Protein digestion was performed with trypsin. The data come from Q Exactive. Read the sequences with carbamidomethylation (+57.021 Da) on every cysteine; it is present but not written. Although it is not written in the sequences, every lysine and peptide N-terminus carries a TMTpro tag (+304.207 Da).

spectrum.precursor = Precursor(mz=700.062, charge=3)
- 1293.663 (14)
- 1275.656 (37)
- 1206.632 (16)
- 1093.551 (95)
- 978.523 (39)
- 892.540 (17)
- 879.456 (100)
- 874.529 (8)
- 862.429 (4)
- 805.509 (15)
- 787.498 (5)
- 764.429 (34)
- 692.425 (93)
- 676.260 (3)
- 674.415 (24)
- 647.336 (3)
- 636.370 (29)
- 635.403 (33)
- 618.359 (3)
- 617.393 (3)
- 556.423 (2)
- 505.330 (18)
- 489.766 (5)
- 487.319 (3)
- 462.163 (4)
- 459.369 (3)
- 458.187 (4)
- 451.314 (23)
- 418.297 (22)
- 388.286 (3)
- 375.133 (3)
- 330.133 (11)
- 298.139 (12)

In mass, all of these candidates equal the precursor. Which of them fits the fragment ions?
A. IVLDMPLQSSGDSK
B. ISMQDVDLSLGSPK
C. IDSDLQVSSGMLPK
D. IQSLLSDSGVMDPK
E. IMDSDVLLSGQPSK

Option B: ISMQDVDLSLGSPK. How many b and y ions does each candidate match? 2 for A, 13 for B, 2 for C, 2 for D and 3 for E.

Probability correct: 99%
Peak assignments: 635.403 [y3]; 692.425 [y4]; 805.509 [y5]; 892.540 [y6]; 418.297 [b1]; 505.330 [b2]; 636.370 [b3]; 764.429 [b4]; 879.456 [b5]; 978.523 [b6]; 1093.551 [b7]; 1206.632 [b8]; 1293.663 [b9]; 617.393 [y3-H2O]; 674.415 [y4-H2O]; 787.498 [y5-H2O]; 874.529 [y6-H2O]; 487.319 [b2-H2O]; 618.359 [b3-H2O]; 862.429 [b5-NH3]; 1275.656 [b9-H2O]; 375.133 [internal-MQD]; 458.187 [internal-QDVD]; 462.163 [internal-SMQD]